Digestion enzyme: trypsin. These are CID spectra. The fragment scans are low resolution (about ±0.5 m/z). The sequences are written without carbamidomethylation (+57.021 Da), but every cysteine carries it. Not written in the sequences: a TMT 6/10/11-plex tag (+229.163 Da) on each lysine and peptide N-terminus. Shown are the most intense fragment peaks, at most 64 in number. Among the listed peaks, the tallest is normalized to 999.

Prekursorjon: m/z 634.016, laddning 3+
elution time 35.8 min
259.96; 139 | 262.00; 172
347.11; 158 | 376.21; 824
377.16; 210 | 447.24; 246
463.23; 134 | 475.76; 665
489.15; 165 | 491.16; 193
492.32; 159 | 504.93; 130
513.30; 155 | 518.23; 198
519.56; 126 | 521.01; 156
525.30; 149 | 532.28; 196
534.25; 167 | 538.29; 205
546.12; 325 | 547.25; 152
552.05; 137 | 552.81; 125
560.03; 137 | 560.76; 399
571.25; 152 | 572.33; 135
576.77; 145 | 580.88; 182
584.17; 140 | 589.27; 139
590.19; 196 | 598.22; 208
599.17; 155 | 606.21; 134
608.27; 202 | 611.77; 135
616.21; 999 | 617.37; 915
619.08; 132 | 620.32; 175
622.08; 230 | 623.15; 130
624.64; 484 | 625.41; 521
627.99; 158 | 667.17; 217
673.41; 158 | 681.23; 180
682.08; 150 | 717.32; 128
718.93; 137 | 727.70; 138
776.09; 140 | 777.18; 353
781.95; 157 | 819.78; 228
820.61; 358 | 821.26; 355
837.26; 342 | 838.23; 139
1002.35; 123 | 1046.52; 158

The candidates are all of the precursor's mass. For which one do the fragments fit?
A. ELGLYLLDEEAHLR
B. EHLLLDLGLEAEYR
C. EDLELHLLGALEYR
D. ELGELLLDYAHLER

Answer: B
Per candidate, the matched b and y ions number 1 for A, 11 for B, 4 for C and 2 for D.

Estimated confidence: 95%
Fragment annotation: y4 at 538.29, y5 +E at 667.17, y7 +GL at 837.26, b7 2+ at 532.28, b8 2+ +G at 560.76, b11 2+ +LEA at 717.32, b12 2+ +E at 781.95, y8 2+ or b6 2+ at 475.76, p-H2O 3+ at 627.99, y7 M+1 at 838.23